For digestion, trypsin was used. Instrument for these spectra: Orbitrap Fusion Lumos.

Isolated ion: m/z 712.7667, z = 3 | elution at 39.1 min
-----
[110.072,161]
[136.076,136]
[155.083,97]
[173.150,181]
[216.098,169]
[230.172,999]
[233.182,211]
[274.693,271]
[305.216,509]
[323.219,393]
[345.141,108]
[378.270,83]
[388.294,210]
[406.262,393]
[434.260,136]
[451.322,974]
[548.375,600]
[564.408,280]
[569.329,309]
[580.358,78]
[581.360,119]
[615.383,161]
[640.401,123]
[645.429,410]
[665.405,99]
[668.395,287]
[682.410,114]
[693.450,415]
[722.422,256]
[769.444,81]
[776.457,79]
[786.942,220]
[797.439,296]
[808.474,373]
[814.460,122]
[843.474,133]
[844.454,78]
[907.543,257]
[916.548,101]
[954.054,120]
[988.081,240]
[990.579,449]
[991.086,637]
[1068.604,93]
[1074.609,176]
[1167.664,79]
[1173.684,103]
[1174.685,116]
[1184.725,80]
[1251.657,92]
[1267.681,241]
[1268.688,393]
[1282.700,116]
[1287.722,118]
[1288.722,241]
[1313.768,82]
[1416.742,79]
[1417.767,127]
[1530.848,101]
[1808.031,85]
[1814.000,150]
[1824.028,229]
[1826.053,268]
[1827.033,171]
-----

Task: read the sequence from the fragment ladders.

The precursor ion (m/z 712.7667, charge 3+) has a neutral mass of 2135.278 Da.

The y ladder begins at 19.018 (water plus a proton) and is read from the C-terminus:
y1 451.322: +432.304 = K(+304.21)
y2 564.408: +113.086 = L/I
y3 693.450: +129.042 = E
y4 808.474: +115.024 = D
y5 907.543: +99.069 = V
Final y -> MH+: 1228.74 = an open gap

b-ion ladder, read starting at the N-terminus, from a single proton (1.007):
b1 406.262: +405.255 = T with the terminal +304.21
b2 569.329: +163.067 = Y
b3 668.395: +99.066 = V
b4 797.439: +129.044 = E

Joining the ladders at b 797.439 and y 907.543: 432.31 = K(+304.21)

This spectrum was matched to (+304.21)-TYVEK(+304.21)VDELK(+304.21), which has a computed mass of 2135.266 Da. Telling L from I takes more than these masses.

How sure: 0.99
Peak annotations:
451.322	y1
564.408	y2
693.450	y3
808.474	y4
907.543	y5
406.262	b1
569.329	b2
668.395	b3
797.439	b4
615.383	b5^2
722.422	b7^2
786.942	b8^2
843.474	b9^2
378.270	a1
640.401	a3
769.444	a4
136.076	imm(Y)
305.216	cleaved tag